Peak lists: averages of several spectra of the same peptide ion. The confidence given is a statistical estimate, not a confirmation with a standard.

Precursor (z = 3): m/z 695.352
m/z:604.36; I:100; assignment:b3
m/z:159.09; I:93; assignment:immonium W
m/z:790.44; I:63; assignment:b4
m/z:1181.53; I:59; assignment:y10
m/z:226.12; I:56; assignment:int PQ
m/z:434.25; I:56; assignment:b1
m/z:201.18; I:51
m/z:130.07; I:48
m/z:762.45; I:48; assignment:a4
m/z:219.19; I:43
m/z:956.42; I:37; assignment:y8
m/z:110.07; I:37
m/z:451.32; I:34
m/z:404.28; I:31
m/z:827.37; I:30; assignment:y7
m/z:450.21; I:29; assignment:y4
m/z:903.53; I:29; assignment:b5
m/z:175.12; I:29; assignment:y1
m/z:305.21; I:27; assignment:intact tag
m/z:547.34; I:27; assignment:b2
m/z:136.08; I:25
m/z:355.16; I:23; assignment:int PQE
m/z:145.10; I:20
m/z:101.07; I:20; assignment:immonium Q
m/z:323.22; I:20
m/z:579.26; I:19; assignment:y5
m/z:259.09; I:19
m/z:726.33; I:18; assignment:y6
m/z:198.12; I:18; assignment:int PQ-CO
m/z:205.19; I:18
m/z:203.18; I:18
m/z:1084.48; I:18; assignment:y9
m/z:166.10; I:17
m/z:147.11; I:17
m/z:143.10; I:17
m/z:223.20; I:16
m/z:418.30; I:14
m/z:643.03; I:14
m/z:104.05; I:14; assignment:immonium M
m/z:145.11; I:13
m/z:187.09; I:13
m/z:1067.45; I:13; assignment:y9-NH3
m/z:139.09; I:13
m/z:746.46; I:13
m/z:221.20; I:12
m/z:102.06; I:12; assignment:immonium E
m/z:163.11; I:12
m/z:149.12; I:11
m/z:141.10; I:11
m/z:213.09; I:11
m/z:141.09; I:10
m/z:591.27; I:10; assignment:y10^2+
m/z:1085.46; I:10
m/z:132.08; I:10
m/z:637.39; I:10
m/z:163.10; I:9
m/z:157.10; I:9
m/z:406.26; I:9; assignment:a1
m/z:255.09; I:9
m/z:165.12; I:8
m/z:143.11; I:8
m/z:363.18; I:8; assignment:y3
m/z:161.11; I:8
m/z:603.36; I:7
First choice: (+304.21)-ELGWLPQETFESGMR - 99%
Mods: an iTRAQ 8-plex tag on the N-terminus | Calculated monoisotopic mass: 2083.0351 Da | Explained intensity: 56% | Protein's organism: Escherichia coli

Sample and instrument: Biological source: Escherichia coli. Fragmentation was done with HCD.